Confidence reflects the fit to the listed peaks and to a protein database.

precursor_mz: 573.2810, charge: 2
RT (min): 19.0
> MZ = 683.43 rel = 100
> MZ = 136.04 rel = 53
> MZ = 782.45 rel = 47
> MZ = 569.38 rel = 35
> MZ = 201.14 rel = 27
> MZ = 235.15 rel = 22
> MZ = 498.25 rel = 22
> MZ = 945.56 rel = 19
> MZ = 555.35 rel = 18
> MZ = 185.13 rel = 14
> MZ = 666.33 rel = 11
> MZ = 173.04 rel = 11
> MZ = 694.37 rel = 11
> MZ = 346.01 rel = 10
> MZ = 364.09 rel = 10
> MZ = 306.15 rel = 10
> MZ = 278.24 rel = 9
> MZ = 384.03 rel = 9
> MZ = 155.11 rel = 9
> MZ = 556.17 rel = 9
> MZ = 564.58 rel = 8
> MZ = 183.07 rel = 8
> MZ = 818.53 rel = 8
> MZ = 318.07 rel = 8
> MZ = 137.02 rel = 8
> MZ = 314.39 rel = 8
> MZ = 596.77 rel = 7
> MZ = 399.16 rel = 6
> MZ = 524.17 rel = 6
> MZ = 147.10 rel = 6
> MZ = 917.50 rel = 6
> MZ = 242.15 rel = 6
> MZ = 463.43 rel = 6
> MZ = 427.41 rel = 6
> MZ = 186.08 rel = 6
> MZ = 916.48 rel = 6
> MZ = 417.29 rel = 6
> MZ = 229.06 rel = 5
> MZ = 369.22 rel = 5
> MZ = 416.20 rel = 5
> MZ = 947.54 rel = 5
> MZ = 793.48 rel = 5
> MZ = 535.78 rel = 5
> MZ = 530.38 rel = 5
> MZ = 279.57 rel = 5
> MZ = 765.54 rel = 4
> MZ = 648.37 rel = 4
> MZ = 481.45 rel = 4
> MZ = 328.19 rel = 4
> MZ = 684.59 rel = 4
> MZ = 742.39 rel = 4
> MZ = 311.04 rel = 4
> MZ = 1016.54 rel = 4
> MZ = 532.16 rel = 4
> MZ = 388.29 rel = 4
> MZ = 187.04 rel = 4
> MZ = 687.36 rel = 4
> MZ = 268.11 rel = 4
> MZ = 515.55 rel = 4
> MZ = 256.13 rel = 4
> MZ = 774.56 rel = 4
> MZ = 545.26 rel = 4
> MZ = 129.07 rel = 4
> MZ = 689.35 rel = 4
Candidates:
* EAYVNANQAR[+10.0083] [0.99]
Modified residues: a heavy SILAC label on R10
Precursor error: -2.3 ppm
Matched intensity: 56%
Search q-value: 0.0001
From protein: Mini-chromosome maintenance complex-binding protein (MCMBP, Q9BTE3)
Protein positions: 143-152
Taxon: Homo sapiens
Observed mass: 1144.547 Da
Fragment annotation:
136.04	immonium Y
173.04	a2
183.07	b2-H2O
185.13	y1
201.14	b2
256.13	y2
364.09	b3
498.25	y4
564.58	prec-H2O^2
569.38	y5
648.37	b6
666.33	y6-NH3
683.43	y6
684.59	y6 isotope
782.45	y7
945.56	y8
1016.54	y9

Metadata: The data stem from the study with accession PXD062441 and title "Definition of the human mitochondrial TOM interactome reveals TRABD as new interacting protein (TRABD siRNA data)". The sample material stems from Homo sapiens. Conditions of this sample: strain: HEK293 Flp-In T-REx; material: whole cell lysate; medium: SILAC DMEM high glucose with 10% dialyzed FBS; time: 72 h after siRNA transfection; silac mix: TRABD siRNA versus non-targeting siRNA. Enzyme: trypsin. How were the spectra acquired? On Orbitrap Ascend, using HCD. MS2 resolution: low (0.5 m/z tolerance).